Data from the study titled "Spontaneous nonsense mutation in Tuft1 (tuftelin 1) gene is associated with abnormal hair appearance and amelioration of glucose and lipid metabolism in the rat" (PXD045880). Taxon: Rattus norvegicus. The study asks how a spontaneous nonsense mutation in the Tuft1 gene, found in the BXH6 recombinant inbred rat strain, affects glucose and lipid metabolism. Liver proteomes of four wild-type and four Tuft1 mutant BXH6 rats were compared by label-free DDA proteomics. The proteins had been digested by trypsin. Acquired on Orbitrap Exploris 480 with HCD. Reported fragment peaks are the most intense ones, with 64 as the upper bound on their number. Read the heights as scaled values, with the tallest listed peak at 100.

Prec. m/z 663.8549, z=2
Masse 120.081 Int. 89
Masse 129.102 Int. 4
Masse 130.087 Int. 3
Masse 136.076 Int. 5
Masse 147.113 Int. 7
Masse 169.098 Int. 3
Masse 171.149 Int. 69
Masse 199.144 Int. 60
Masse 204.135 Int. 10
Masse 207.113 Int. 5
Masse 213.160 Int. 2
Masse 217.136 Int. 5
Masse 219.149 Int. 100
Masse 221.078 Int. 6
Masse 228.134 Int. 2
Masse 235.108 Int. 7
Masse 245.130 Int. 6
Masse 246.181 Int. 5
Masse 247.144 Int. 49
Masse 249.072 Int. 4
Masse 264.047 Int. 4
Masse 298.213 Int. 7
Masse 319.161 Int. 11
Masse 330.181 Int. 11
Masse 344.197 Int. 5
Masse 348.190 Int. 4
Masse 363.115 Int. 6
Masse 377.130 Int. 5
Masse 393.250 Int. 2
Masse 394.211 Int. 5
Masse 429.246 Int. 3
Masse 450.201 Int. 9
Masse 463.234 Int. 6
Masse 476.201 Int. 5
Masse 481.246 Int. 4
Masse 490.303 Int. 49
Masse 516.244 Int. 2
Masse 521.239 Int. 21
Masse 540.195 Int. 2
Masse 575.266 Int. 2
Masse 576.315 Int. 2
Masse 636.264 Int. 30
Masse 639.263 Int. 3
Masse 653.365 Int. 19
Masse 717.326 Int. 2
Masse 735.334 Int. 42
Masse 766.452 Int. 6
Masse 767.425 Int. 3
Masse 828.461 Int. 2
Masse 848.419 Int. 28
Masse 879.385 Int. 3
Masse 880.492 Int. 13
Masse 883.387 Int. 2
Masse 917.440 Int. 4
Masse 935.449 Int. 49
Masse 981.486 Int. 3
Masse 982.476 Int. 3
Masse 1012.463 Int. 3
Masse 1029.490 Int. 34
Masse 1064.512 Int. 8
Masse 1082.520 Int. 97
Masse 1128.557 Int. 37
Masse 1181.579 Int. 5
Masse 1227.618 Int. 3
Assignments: y1 (147.113) | y2 (246.181) | y3 (393.250) | y4 (490.303) | y5 (653.365) | y6 (766.452) | y7 (880.492) | y8 (1029.490) | y9 (1128.557) | y10 (1227.618) | b2 (199.144) | b3 (298.213) | y1-H2O (129.102) | y1-NH3 (130.087) | y8-NH3 (1012.463) | a2 (171.149) | internal FV-CO (219.149) | internal VC(mmts)-CO (221.078) | internal NL (228.134) | internal PF (245.130) | internal FV (247.144) | internal VC(mmts) (249.072) | internal C(mmts)N (264.047) | internal PFV (344.197) | internal VC(mmts)N (363.115) | internal C(mmts)NL (377.130) | internal VC(mmts)NL (476.201) | internal C(mmts)NLY (540.195) | immonium F (120.081) | immonium Y (136.076)
Top candidate: VVVC(mmts)NLYPFVK [near certain]
PTMs: methylthio (MMTS) blocking on C4; Monoisotopic mass: 1325.6876 Da; Matched intensity: 61%; Protein match: Bifunctional purine biosynthesis protein ATIC (Atic, O35567); Location: 98-108; Organism: Rattus norvegicus; Neutral mass: 1325.695 Da; Order not fixed by the main ion series: none